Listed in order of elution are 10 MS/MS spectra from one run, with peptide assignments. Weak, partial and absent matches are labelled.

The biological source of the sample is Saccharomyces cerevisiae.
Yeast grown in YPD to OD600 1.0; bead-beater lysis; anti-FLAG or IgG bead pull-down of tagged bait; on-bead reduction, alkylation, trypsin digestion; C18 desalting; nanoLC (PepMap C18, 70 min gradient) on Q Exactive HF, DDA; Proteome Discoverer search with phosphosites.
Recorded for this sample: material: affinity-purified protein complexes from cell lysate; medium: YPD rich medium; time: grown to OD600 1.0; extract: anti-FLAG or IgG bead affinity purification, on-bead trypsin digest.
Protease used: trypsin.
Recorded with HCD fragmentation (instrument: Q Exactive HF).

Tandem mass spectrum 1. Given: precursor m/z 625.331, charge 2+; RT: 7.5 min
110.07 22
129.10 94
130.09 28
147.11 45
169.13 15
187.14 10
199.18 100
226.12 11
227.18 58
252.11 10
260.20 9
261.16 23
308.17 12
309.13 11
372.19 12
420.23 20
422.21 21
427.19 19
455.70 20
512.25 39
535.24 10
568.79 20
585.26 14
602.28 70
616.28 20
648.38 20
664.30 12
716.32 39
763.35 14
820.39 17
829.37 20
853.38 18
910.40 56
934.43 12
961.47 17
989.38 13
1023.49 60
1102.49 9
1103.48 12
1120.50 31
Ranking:
1) IIIGHNPDENK, 0.99
Mods: none; Matched intensity: 76%; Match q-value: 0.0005; Observed mass: 1248.647 Da
Peak annotations: 147.11: y1, 261.16: y2, 602.28: y5, 716.32: y6, 853.38: y7, 427.19: y7^2+, 910.40: y8, 455.70: y8^2+, 1023.49: y9, 512.25: y9^2+, 568.79: y10^2+, 227.18: b2, 648.38: b6, 129.10: y1-H2O, 130.09: y1-NH3, 372.19: y3-H2O, 585.26: y5-NH3, 199.18: a2, 252.11: internal-HN, 308.17: internal-IGH, 309.13: internal-GHN, 422.21: internal-IGHN, 110.07: imm(H)

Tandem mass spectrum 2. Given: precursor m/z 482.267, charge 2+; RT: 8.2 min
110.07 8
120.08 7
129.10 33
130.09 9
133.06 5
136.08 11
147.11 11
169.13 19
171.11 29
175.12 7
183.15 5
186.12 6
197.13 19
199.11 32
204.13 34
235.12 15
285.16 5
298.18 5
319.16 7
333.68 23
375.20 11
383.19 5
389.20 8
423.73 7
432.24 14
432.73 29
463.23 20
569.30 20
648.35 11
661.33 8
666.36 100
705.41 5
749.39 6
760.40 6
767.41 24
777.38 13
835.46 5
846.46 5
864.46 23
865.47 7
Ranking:
1) VPTPHLDGK, 0.99
Mods: none; Matched intensity: 86%; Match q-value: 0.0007; Observed mass: 962.519 Da
Peak annotations: 147.11: y1, 204.13: y2, 319.16: y3, 432.24: y4, 569.30: y5, 285.16: y5^2+, 666.36: y6, 333.68: y6^2+, 767.41: y7, 864.46: y8, 432.73: y8^2+, 197.13: b2, 298.18: b3, 760.40: b7, 129.10: y1-H2O, 130.09: y1-NH3, 186.12: y2-H2O, 648.35: y6-H2O, 749.39: y7-H2O, 375.20: y7-H2O^2+, 423.73: y8-H2O^2+, 169.13: a2, 171.11: internal-PT-CO, 199.11: internal-PT, 235.12: internal-PH, 463.23: internal-PHLD, 661.33: internal-PTPHLD, 110.07: imm(H)

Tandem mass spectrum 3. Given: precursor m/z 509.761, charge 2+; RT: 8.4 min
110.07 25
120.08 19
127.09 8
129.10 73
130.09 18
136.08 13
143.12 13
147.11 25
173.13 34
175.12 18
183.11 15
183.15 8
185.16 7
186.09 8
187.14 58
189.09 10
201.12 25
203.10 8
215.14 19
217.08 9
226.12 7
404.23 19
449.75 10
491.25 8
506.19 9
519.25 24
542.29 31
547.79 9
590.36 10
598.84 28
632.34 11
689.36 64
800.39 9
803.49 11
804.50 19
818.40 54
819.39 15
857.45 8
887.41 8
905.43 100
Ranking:
1) ISEGLDQTR, 0.99
Mods: none; Matched intensity: 46%; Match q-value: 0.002; Observed mass: 1017.507 Da
Peak annotations: 175.12: y1, 404.23: y3, 519.25: y4, 632.34: y5, 689.36: y6, 818.40: y7, 905.43: y8, 201.12: b2, 800.39: y7-H2O, 887.41: y8-H2O, 183.11: b2-H2O, 173.13: a2, 189.09: internal-SE-CO, 217.08: internal-SE

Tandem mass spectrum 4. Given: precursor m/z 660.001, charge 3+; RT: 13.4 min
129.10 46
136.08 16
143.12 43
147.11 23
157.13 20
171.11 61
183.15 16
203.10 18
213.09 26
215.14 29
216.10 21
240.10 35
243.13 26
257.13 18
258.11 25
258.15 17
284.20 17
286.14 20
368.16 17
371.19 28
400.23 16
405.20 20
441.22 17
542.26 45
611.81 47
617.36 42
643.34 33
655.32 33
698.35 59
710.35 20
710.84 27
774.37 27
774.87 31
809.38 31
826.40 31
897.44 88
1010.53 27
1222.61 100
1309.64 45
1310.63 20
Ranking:
1) VAIEQQSPDIAQGVHEEK, 0.99
Mods: none; Matched intensity: 83%; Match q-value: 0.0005; Observed mass: 1976.981 Da
Peak annotations: 147.11: y1, 405.20: y3, 203.10: y3^2+, 542.26: y4, 698.35: y6, 826.40: y7, 897.44: y8, 1010.53: y9, 1222.61: y11, 611.81: y11^2+, 1309.64: y12, 655.32: y12^2+, 171.11: b2, 284.20: b3, 129.10: y1-H2O, 258.15: y2-H2O, 809.38: y7-NH3, 710.35: y13-H2O^2+, 710.84: y13-NH3^2+, 774.37: y14-H2O^2+, 774.87: y14-NH3^2+, 143.12: a2, 213.09: internal-PD, 215.14: internal-IE-CO, 216.10: internal-QS, 240.10: internal-EQ-H2O, 243.13: internal-IE, 257.13: internal-QQ, 258.11: internal-EQ, 371.19: internal-IEQ

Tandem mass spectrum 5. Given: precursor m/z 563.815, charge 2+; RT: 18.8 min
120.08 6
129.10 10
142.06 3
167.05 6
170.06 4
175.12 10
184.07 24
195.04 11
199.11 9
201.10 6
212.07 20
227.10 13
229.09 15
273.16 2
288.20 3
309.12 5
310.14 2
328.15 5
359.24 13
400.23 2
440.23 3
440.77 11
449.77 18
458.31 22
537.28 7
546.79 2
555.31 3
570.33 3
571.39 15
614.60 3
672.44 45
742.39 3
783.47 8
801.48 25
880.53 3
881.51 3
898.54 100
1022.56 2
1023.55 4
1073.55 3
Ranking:
1) NNPETLVALR, 0.99
Mods: none; Matched intensity: 78%; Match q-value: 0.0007; Observed mass: 1125.615 Da
Peak annotations: 175.12: y1, 288.20: y2, 359.24: y3, 458.31: y4, 571.39: y5, 672.44: y6, 801.48: y7, 898.54: y8, 449.77: y8^2+, 229.09: b2, 783.47: y7-H2O, 880.53: y8-H2O, 881.51: y8-NH3, 440.77: y8-H2O^2+, 212.07: b2-NH3, 309.12: b3-NH3, 201.10: a2, 555.31: p-NH3^2+, 199.11: internal-PE-CO, 227.10: internal-PE, 310.14: internal-PET-H2O, 328.15: internal-PET

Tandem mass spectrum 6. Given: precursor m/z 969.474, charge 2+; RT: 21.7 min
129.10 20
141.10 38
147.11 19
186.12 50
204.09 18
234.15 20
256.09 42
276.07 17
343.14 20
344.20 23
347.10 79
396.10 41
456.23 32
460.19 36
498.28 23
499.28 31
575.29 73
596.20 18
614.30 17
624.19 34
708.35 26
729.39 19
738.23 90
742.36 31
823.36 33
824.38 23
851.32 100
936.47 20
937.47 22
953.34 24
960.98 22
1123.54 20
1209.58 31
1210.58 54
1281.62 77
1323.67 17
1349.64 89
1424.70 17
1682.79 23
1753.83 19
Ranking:
1) K(cam)AEETISWLDSNTTASK, 0.20
2) KAEE(cam)TISWLDSNTTASK, 0.10
3) KAE(cam)ETISWLDSNTTASK, 0.10
4) other, 0.60
The site of the modification is ambiguous.
Observed mass: 1936.933 Da
Peak annotations for the first candidate: 147.11: y1, 234.15: y2, 708.35: y7, 936.47: y9, 1209.58: y11, 129.10: y1-H2O, 937.47: y9 13C

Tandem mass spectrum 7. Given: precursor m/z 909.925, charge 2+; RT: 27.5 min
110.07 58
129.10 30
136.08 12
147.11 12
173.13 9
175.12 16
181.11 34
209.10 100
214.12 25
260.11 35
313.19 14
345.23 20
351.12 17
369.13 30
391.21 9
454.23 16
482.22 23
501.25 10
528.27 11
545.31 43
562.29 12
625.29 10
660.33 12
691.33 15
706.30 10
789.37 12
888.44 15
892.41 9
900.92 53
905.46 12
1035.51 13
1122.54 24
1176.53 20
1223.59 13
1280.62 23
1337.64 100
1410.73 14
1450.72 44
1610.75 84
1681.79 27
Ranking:
1) HAC(cam)IGGTSFVEDAEGLR, 0.99
Mods: carbamidomethylation on C3; Matched intensity: 74%; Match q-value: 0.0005; Observed mass: 1817.835 Da
Peak annotations: 175.12: y1, 345.23: y3, 545.31: y5, 660.33: y6, 789.37: y7, 888.44: y8, 1035.51: y9, 1122.54: y10, 1223.59: y11, 1280.62: y12, 1337.64: y13, 1450.72: y14, 1610.75: y15, 1681.79: y16, 209.10: b2, 369.13: b3, 482.22: b4, 351.12: b3-H2O, 181.11: a2, 454.23: a4, 900.92: p-H2O^2+, 110.07: imm(H)

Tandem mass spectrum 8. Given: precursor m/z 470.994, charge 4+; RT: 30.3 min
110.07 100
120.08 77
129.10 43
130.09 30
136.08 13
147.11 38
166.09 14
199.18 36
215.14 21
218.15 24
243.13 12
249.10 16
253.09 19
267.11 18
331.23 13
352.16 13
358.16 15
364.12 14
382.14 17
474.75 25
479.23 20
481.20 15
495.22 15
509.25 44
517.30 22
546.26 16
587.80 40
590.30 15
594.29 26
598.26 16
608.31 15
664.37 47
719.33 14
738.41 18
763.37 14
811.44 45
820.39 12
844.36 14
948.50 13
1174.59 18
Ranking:
1) IIEHDVPEHFFGELAK, 0.99
Mods: none; Matched intensity: 81%; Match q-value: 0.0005; Observed mass: 1879.947 Da
Peak annotations: 147.11: y1, 218.15: y2, 331.23: y3, 517.30: y5, 664.37: y6, 811.44: y7, 948.50: y8, 474.75: y8^2+, 1174.59: y10, 587.80: y10^2+, 763.37: y13^2+, 509.25: y13^3+, 608.31: b5, 129.10: y1-H2O, 130.09: y1-NH3, 590.30: b5-H2O, 199.18: a2, 215.14: internal-IE-CO, 243.13: internal-IE, 249.10: internal-EH-H2O, 253.09: internal-HD, 267.11: internal-EH, 352.16: internal-HDV, 382.14: internal-EHD, 481.20: internal-EHDV, 495.22: internal-IEHD, 110.07: imm(H), 120.08: imm(F)

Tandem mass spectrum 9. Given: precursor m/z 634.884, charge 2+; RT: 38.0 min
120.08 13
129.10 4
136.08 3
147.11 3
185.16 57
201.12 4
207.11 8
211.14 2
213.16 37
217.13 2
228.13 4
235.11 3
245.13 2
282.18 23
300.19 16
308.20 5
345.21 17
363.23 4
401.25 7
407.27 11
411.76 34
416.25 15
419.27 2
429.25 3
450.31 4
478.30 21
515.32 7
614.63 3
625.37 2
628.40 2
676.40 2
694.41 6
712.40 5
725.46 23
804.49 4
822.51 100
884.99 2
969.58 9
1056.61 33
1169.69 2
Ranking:
1) VLSFPPLVAPTK, 0.99
Mods: none; Matched intensity: 92%; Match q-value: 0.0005; Observed mass: 1267.753 Da
Peak annotations: 147.11: y1, 345.21: y3, 416.25: y4, 515.32: y5, 628.40: y6, 725.46: y7, 363.23: y7^2+, 822.51: y8, 411.76: y8^2+, 969.58: y9, 1056.61: y10, 1169.69: y11, 213.16: b2, 300.19: b3, 129.10: y1-H2O, 804.49: y8-H2O, 282.18: b3-H2O, 429.25: b4-H2O, 185.16: a2, 201.12: internal-LS, 207.11: internal-SF-CO, 211.14: internal-PL, 217.13: internal-FP-CO, 235.11: internal-SF, 245.13: internal-FP, 308.20: internal-PPL, 407.27: internal-PPLV, 478.30: internal-PPLVA, 120.08: imm(F)

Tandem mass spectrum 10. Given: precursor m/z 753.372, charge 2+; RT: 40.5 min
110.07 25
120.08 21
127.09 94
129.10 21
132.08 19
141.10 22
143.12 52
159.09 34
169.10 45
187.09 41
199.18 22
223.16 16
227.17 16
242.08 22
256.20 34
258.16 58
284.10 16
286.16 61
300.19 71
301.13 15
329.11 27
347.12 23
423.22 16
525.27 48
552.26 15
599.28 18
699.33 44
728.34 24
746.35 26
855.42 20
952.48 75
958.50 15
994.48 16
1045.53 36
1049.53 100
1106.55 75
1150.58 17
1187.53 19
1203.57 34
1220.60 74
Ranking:
1) VWNGPPGVFEFEK, 0.99
Mods: none; Matched intensity: 50%; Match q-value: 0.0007; Observed mass: 1504.729 Da
Peak annotations: 423.22: y3, 552.26: y4, 699.33: y5, 855.42: y7, 952.48: y8, 1049.53: y9, 525.27: y9^2+, 1106.55: y10, 1220.60: y11, 286.16: b2, 129.10: y1-H2O, 1203.57: y11-NH3, 258.16: a2, 301.13: internal-WN, 120.08: imm(F), 159.09: imm(W)